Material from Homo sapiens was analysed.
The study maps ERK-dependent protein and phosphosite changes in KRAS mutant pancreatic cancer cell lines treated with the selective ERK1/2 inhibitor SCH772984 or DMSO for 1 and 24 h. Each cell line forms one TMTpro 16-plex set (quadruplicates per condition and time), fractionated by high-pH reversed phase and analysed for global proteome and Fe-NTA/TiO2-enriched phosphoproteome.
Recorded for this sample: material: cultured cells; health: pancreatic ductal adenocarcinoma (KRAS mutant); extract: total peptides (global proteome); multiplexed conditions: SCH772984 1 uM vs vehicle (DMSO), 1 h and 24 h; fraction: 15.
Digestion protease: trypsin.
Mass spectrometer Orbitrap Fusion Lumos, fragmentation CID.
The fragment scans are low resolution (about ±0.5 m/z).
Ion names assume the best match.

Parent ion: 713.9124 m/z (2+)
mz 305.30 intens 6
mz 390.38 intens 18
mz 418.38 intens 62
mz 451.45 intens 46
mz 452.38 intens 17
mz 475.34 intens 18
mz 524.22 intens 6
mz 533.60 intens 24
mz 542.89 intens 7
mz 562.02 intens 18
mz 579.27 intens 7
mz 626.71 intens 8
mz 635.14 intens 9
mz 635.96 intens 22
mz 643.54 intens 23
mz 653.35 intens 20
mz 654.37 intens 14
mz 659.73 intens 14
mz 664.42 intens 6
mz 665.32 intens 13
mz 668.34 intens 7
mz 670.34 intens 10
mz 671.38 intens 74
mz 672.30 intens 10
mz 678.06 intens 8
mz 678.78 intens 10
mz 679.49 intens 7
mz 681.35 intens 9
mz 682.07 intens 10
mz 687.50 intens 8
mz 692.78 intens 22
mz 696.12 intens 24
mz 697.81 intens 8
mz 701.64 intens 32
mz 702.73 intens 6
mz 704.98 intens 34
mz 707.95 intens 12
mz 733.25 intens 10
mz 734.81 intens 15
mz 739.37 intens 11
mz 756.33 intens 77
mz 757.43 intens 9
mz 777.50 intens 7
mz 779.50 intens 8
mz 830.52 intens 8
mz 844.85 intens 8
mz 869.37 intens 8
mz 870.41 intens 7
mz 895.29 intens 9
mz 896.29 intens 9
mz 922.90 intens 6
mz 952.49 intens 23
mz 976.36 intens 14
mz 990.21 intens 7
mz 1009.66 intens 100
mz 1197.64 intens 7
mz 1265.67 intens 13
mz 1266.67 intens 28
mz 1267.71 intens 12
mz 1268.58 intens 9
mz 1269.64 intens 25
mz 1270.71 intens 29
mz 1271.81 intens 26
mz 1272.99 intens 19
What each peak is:
- 756.33: y7
- 952.49: y9
- 1009.66: y10
- 418.38: b1
- 475.34: b2
- 671.38: b4
- 739.37: y7-NH3
- 653.35: b4-H2O
- 390.38: a1
- 643.54: a4
- 704.98: p-H2O++
- 672.30: b4 iso1
- 757.43: y7 iso1
Match: [TMTpro]-LGPVPPGLC[Carbamidomethyl]GR [firm, 99%]
Modifications: a TMTpro tag on the N-terminus and carbamidomethylation on C9 | Monoisotopic mass: 1425.8087 Da | Precursor mass error: +1.1 ppm | Explained intensity: 41% | Backbone bonds with an ion: 3 of 10 | Protein: E3 ubiquitin-protein ligase TRIM4 (TRIM4, Q9C037) | Location: 79-89